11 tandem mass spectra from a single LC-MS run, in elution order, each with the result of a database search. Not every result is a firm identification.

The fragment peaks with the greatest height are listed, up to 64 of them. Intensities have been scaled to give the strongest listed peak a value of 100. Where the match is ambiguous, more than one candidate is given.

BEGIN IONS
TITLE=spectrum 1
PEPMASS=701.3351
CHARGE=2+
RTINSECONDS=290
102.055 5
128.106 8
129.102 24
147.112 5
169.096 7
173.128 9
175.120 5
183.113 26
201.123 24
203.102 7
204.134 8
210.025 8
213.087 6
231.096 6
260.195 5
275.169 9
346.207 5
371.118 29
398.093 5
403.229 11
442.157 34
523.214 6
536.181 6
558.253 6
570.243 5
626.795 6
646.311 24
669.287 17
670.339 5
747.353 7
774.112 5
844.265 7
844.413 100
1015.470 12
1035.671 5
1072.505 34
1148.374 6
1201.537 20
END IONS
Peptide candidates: unknown

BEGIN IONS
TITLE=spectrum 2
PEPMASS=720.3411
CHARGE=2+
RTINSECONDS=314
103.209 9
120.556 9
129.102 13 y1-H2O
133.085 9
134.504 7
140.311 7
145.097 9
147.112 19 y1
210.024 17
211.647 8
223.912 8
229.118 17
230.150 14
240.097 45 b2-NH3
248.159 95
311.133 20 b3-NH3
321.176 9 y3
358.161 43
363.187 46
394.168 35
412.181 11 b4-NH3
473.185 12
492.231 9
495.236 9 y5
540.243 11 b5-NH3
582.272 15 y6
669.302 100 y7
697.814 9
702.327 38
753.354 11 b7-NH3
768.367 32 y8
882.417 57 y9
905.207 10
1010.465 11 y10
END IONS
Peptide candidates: {"QQATQNVSSSSSSK via the M+1 peak": 0.98}

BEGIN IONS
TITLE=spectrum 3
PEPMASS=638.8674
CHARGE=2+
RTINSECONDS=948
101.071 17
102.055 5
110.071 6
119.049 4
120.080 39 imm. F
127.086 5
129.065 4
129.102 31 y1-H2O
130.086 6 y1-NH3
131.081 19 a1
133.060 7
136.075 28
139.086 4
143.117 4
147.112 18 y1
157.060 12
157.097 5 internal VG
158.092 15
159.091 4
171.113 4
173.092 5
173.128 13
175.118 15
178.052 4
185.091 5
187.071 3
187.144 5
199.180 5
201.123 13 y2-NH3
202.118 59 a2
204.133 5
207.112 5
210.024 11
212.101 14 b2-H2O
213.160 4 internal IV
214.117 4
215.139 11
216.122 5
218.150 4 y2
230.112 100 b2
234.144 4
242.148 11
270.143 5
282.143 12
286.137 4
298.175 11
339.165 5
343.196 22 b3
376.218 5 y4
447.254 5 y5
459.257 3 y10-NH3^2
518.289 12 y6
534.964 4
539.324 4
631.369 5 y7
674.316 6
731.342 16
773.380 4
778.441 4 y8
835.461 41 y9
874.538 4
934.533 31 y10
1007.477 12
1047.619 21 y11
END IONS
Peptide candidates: {"(+57.02)-TAIVGFIAASAAK": 0.50}

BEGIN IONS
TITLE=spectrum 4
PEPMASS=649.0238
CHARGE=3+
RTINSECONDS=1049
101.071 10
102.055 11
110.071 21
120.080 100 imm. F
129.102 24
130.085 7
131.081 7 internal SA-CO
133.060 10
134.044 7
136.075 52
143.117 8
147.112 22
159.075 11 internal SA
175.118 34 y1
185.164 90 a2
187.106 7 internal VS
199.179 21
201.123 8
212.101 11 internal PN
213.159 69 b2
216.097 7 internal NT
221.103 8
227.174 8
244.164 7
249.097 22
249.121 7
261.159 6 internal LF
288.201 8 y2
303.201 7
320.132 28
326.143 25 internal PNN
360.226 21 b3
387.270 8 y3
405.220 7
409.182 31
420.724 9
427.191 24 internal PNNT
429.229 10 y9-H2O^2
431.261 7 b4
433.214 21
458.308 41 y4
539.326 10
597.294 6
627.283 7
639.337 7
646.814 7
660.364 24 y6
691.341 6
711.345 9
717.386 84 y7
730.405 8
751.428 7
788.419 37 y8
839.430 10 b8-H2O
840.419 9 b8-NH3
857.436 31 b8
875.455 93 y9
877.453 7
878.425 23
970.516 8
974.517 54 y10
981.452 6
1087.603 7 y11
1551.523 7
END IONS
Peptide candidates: {"VLFAPNNTIVSAGSDAVIR via the M+1 peak": 0.99}

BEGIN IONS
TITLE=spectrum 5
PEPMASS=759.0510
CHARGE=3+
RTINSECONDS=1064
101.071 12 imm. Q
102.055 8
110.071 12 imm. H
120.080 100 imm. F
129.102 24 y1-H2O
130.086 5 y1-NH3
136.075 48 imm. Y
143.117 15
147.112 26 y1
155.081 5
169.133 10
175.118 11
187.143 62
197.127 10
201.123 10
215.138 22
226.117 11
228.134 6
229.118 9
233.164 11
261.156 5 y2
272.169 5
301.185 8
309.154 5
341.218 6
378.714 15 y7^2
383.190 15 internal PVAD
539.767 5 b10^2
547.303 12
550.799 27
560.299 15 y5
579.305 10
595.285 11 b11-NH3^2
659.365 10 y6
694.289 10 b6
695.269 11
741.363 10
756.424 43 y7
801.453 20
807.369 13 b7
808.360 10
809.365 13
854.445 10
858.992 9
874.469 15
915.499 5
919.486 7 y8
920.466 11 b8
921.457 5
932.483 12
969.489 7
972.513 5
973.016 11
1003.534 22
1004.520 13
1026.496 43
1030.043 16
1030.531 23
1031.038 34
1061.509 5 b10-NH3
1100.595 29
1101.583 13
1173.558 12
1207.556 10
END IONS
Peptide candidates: {"DNNNHVILGTQFYPVADLNK via the M+3 peak": 0.90, "DNNNHVILGTQ(+0.98)FYPVADLNK via the M+2 peak": 0.05}
Deamidation and a 13C precursor both add about 1 Da.

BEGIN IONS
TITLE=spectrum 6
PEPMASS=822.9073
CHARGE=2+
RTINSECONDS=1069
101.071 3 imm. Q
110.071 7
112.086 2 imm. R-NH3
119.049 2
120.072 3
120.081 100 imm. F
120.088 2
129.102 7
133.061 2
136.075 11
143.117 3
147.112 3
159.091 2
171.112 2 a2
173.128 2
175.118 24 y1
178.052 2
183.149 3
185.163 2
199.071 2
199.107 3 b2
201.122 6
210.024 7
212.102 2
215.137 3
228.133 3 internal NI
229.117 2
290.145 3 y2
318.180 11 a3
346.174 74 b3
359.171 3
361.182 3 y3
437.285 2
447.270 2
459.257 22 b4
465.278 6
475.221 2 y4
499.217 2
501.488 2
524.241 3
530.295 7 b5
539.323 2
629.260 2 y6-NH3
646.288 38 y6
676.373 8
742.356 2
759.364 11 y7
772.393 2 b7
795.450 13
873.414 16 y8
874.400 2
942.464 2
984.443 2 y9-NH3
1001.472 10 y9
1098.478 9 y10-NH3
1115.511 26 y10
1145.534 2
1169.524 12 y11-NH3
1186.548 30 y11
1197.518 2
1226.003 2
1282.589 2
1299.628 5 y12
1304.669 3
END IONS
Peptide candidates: {"(+27.99)-GLFIANQNIGNNADR": 0.90}

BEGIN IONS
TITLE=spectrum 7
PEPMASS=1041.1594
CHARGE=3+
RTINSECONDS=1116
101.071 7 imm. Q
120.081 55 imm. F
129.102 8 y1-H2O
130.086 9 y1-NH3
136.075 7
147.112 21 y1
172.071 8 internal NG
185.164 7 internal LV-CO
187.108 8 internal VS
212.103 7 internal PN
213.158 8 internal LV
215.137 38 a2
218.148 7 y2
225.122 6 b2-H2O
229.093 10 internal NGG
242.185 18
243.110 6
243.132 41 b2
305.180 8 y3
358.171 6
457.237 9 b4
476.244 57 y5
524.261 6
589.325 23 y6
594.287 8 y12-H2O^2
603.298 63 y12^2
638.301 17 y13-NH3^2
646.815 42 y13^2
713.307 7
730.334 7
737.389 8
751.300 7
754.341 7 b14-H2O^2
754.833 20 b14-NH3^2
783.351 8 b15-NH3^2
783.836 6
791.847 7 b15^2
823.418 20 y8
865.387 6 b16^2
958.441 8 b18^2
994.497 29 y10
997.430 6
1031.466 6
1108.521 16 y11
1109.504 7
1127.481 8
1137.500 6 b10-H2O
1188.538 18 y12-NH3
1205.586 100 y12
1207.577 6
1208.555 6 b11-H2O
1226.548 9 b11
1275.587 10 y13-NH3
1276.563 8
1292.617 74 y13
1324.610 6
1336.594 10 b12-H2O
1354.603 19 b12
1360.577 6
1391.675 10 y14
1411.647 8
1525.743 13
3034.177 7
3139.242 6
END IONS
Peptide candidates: {"ELVDEDLGHFAQNGGFVSPNGNSFIGNSAK via the M+1 peak": 0.99}

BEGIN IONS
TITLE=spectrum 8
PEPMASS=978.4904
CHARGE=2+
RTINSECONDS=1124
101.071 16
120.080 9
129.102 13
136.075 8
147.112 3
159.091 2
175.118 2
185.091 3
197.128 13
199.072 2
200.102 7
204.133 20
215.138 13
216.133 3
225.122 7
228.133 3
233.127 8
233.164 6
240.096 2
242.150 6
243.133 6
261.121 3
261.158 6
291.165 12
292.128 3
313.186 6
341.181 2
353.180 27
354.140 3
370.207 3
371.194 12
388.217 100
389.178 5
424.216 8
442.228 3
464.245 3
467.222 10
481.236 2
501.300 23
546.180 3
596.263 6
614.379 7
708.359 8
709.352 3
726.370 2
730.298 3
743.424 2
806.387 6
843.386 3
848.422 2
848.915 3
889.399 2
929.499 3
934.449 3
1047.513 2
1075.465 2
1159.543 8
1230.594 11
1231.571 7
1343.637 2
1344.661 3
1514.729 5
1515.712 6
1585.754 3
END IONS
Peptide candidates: none found

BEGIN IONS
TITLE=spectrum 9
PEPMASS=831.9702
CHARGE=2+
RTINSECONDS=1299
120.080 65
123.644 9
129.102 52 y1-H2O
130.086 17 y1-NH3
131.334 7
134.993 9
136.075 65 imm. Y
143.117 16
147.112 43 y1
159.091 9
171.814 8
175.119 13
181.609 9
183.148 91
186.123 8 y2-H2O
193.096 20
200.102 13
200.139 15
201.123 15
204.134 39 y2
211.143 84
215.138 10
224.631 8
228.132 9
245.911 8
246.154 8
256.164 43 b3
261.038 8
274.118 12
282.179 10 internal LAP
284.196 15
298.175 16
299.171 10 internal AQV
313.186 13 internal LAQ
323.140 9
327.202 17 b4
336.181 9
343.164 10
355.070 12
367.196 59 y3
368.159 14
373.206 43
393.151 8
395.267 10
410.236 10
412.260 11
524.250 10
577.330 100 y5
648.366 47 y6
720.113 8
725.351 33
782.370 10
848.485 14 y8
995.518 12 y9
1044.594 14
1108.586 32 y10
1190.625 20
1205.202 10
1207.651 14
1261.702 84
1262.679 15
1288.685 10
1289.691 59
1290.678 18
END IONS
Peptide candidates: {"AALAQVIM(+15.99)SLAPIYGK via the M+1 peak": 0.99}

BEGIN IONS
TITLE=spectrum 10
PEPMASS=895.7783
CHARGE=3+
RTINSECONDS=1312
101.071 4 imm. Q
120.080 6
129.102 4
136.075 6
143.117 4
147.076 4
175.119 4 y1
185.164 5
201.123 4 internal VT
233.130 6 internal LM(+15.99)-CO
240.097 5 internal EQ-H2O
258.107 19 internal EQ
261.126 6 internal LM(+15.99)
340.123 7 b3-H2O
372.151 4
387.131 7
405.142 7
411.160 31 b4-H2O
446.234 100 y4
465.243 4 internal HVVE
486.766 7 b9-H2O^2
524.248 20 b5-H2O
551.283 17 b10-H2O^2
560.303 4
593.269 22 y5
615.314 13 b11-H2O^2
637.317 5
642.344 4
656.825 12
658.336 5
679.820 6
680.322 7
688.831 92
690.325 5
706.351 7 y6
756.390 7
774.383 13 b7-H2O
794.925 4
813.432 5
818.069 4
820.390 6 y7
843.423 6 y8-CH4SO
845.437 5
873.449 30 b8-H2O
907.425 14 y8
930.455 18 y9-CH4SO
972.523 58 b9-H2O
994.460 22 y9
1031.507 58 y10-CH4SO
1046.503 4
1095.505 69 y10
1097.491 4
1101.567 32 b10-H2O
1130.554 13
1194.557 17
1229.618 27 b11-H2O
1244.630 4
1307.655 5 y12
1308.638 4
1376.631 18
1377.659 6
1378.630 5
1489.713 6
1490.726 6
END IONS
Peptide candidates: {"Q(+0.98)NNALLHVVEQMLVTSSNLM(+15.99)PSSR": 0.65, "QNN(+0.98)ALLHVVEQMLVTSSNLM(+15.99)PSSR": 0.10, "QN(+0.98)NALLHVVEQMLVTSSNLM(+15.99)PSSR": 0.10}

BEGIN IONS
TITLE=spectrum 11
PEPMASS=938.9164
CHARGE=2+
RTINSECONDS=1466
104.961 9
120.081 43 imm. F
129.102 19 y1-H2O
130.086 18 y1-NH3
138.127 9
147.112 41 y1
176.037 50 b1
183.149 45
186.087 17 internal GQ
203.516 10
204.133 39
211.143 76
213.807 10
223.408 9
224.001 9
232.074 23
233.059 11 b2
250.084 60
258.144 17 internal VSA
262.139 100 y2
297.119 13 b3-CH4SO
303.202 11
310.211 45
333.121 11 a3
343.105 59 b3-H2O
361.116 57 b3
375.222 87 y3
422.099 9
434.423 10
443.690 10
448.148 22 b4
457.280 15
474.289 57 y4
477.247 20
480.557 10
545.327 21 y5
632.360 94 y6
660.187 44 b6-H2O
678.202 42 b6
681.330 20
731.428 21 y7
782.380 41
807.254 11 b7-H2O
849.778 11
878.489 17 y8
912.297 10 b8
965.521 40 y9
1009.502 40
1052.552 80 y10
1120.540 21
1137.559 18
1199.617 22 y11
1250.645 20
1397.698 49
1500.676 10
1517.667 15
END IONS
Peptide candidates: {"(+27.99)-M(+15.99)GQSDDFSSFVSAVIDK": 0.90}

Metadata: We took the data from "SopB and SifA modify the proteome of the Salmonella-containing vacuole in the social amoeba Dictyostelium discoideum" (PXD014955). Species in the dataset: Dictyostelium discoideum and Salmonella enterica subsp. enterica serovar Typhimurium str. 14028S. Sample details: fraction: gel slice 5. enzyme=trypsin. Instrument used: Q Exactive. Fragmentation used: HCD.